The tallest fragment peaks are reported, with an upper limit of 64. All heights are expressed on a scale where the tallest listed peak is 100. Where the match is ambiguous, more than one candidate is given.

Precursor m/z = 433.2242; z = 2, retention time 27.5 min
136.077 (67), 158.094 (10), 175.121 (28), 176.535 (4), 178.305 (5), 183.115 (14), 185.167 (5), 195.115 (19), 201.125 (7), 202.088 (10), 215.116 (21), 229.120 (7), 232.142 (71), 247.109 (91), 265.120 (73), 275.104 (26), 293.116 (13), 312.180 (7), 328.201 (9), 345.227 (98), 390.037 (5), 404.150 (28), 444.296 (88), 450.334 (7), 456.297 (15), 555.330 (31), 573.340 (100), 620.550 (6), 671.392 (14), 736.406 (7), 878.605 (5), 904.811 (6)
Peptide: EYEVIGR (99%)
PTMs: none
Molecular formula: C38H60N10O13
Precursor error: -0.3 ppm
Intensity explained: 76%
Backbone bonds with an ion: 6 of 6
Protein: 60S ribosomal protein L18a (LOC113498267, A0A7E5W0B5)
Protein positions: 9-15
Precursor neutral mass: 864.434 Da
Stretches of unproven order: none
Assigned peaks:
m/z 136.077: Y immonium
m/z 158.094: y1-NH3
m/z 175.121: y1
m/z 201.125: int EV-CO
m/z 215.116: y2-NH3
m/z 229.120: int EV
m/z 232.142: y2
m/z 265.120: a2
m/z 275.104: b2-H2O
m/z 293.116: b2
m/z 328.201: y3-NH3
m/z 345.227: y3
m/z 404.150: b3-H2O
m/z 444.296: y4
m/z 555.330: y5-H2O
m/z 573.340: y5
m/z 736.406: y6

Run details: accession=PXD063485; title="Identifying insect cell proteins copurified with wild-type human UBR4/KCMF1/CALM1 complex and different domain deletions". The analysed material came from Trichoplusia ni. Recorded for this sample: strain: High Five cells; material: purified recombinant human UBR4/KCMF1/CALM1 complex with copurified insect proteins; extract: HisTrap affinity and size-exclusion purification. Enzymatic digestion was performed using trypsin. Which instrument and fragmentation? Orbitrap Exploris 480 and HCD.